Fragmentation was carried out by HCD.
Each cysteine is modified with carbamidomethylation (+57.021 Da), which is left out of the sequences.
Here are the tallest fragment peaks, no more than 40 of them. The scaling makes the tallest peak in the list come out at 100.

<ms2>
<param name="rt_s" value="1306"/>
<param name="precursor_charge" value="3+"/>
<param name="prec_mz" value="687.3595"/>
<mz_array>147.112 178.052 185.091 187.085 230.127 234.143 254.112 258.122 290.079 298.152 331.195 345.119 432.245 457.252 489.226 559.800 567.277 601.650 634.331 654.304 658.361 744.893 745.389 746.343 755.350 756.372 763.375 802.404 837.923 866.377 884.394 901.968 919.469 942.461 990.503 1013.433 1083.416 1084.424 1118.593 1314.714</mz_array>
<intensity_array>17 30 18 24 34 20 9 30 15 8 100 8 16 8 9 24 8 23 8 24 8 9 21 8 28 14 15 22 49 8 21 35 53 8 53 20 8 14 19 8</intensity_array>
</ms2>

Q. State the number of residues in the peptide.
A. 20 residues long.

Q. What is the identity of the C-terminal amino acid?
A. Lysine (K).

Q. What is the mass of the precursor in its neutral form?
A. Taking the proton mass 1.00728 off the m/z and then multiplying by 3 gives 2059.057 Da.

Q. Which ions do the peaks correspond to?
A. 147.112: y1, 234.143: y2, 331.195: y3, 432.245: y4, 634.331: y6, 763.375: y7, 919.469: y9, 990.503: y10, 1118.593: y11, 559.800: y11^2, 1314.714: y13, 744.893: y15^2, 802.404: y16^2, 837.923: y17^2, 901.968: y18^2, 601.650: y18^3, 258.122: b2, 457.252: b4, 746.343: b7, 942.461: b9, 230.127: a2, 185.091: int. SP

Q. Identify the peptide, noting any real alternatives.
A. AWKADSSPVKAGVETTTPSK, 99%